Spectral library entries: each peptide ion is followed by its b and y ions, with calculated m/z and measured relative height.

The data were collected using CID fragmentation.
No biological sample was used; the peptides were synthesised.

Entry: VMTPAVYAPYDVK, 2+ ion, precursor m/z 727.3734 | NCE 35
231.116, int 5 b2
246.181, int 5 y2
332.164, int 23 b3
361.208, int 7 y3
428.216, int 7 y7^2
429.217, int 2 b4
500.254, int 9 b5
513.269, int 5 y9^2
524.271, int 2 y4
561.795, int 100 y10^2
599.322, int 36 b6
612.319, int 93 y11^2
621.324, int 36 y5
677.839, int 9 y12^2
692.361, int 39 y6
762.385, int 16 b7
833.423, int 18 b8
855.425, int 57 y7
954.493, int 11 y8
1025.530, int 14 y9
1093.539, int 7 b10
1122.583, int 86 y10
1208.566, int 9 b11
1223.631, int 20 y11
1307.634, int 14 b12

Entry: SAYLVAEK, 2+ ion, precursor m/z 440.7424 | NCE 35
147.113, int 2 y1
159.076, int 23 b2
276.155, int 3 y2
322.140, int 18 b3
347.193, int 12 y3
361.708, int 29 y6^2
397.226, int 1 y7^2
446.261, int 12 y4
534.292, int 7 b5
559.345, int 30 y5
605.329, int 3 b6
722.408, int 100 y6
734.372, int 3 b7
793.445, int 1 y7

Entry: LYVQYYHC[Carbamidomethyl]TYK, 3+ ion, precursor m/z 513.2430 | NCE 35
277.155, int 31 b2
354.660, int 1 y5^2
376.223, int 3 b3
436.192, int 4 y6^2
484.237, int 1 b7^2
504.282, int 3 b4
517.724, int 2 y7^2
571.254, int 2 y4
581.753, int 13 y8^2
614.776, int 2 b9^2
631.287, int 100 y9^2
708.313, int 3 y5
712.819, int 40 y10^2
871.377, int 2 y6
1034.440, int 5 y7

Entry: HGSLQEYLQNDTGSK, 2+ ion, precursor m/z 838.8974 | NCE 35
282.120, int 14 b3
291.166, int 9 y3
375.175, int 9 y7^2
392.214, int 100 y4
395.204, int 23 b4
431.717, int 9 y8^2
507.241, int 18 y5
523.262, int 41 b5
528.759, int 5 b9^2
577.770, int 5 y10^2
621.284, int 64 y6
643.294, int 14 b11^2
652.305, int 55 b6
693.818, int 18 b12^2
722.329, int 9 b13^2
749.342, int 55 y7
765.845, int 14 b14^2
770.368, int 23 y14^2
815.368, int 73 b7
862.427, int 59 y8
928.452, int 64 b8
1025.490, int 86 y9
1056.511, int 64 b9
1154.532, int 73 y10
1170.554, int 14 b10
1282.591, int 27 y11
1285.581, int 95 b11
1386.628, int 18 b12
1395.675, int 27 y12
1443.650, int 9 b13
1482.707, int 59 y13
1530.682, int 14 b14
1539.729, int 36 y14

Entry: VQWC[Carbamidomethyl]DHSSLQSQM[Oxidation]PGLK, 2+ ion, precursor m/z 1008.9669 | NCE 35
414.214, int 65 b3
561.307, int 12 y5
689.271, int 18 b5
776.397, int 35 y7
802.364, int 24 y14^2
826.330, int 35 b6
879.372, int 6 b15^2
895.403, int 100 y15^2
904.456, int 24 y8
913.362, int 29 b7
935.914, int 18 b16^2
959.433, int 24 y16^2
1000.394, int 65 b8
1017.540, int 12 y9
1104.572, int 29 y10
1113.478, int 24 b9
1191.604, int 41 y11
1241.537, int 41 b10
1328.663, int 41 y12
1443.690, int 12 y13
1456.627, int 18 b12
1603.663, int 53 b13

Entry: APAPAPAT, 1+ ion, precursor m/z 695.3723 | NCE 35
240.134, int 9 b3
288.155, int 55 y3
337.187, int 19 b4
359.193, int 3 y4
408.224, int 53 b5
456.245, int 100 y5
505.277, int 4 b6
527.282, int 21 y6
576.314, int 40 b7
624.335, int 8 y7

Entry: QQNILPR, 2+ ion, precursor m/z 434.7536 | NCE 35
175.119, int 4 y1
257.124, int 3 b2
272.172, int 38 y2
306.695, int 2 y5^2
370.724, int 1 y6^2
371.167, int 5 b3
385.256, int 100 y3
484.251, int 3 b4
498.340, int 3 y4
597.336, int 2 b5
612.383, int 12 y5
694.388, int 1 b6

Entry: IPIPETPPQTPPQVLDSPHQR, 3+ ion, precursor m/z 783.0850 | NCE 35
312.664, int 2 y5^2
324.228, int 5 b3
440.236, int 2 y3
476.254, int 2 y8^2
537.289, int 10 y4
550.324, int 2 b5
588.810, int 3 y10^2
624.321, int 16 y5
637.336, int 100 y11^2
651.371, int 10 b6
687.860, int 9 y12^2
739.348, int 16 y6
748.424, int 13 b7
751.889, int 6 y13^2
800.416, int 2 y14^2
848.942, int 23 y15^2
852.432, int 12 y7
899.466, int 5 y16^2
951.501, int 7 y8
973.535, int 9 b9
1012.513, int 47 y18^2
1023.039, int 5 b19^2
1069.055, int 5 y19^2
1074.583, int 40 b10
1079.559, int 2 y9
1087.068, int 3 b20^2
1176.612, int 8 y10
1273.665, int 6 y11

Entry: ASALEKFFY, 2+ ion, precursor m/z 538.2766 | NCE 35
159.076, int 2 b2
182.081, int 39 y1
230.114, int 5 b3
329.150, int 22 y2
343.198, int 13 b4
374.205, int 2 b7^2
423.723, int 3 y6^2
447.740, int 8 b8^2
459.242, int 17 y7^2
472.240, int 10 b5
476.218, int 4 y3
502.758, int 6 y8^2
600.335, int 4 b6
604.313, int 18 y4
733.356, int 51 y5
747.404, int 26 b7
846.440, int 23 y6
894.472, int 100 b8
917.477, int 25 y7
1004.509, int 1 y8

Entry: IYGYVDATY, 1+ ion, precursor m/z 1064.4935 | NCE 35
334.176, int 4 b3
469.193, int 13 y4
497.239, int 11 b4
568.261, int 43 y5
596.308, int 42 b5
711.335, int 38 b6
731.325, int 8 y6
782.372, int 100 b7
788.346, int 15 y7
883.420, int 79 b8
951.409, int 6 y8